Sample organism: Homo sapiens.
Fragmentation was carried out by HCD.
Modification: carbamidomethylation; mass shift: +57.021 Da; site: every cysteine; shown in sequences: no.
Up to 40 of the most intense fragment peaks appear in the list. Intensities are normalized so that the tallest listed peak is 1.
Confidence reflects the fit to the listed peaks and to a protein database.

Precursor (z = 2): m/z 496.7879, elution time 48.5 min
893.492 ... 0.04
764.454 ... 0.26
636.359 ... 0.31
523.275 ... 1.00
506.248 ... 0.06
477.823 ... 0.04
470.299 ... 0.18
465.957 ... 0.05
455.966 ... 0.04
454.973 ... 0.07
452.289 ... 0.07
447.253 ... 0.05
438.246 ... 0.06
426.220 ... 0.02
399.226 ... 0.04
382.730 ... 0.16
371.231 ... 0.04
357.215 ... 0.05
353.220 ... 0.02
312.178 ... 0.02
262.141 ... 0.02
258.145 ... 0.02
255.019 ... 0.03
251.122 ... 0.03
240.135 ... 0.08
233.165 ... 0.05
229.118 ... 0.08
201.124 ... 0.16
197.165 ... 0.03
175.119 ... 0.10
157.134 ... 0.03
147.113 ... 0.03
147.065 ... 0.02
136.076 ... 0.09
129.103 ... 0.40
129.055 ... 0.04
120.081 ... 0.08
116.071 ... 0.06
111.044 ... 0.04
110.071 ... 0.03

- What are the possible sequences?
  VEKLPNHR
Posterior probability: 99%

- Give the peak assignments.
  110.071 H immonium
175.119 y1
201.124 a2
229.118 b2
240.135 int(EK-H2O)
258.145 int(EK)
262.141 y4++
312.178 y2
353.220 int(EKL-H2O)
357.215 b3
371.231 int(EKL)
382.730 y6++
426.220 y3
438.246 y7-H2O++
447.253 y7++
452.289 b4-H2O
470.299 b4
506.248 y4-NH3
523.275 y4
636.359 y5
764.454 y6
893.492 y7

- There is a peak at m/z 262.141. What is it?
  m/z 262.141 corresponds to y4++, i.e. the last 4 residues (PNHR), charge 2+.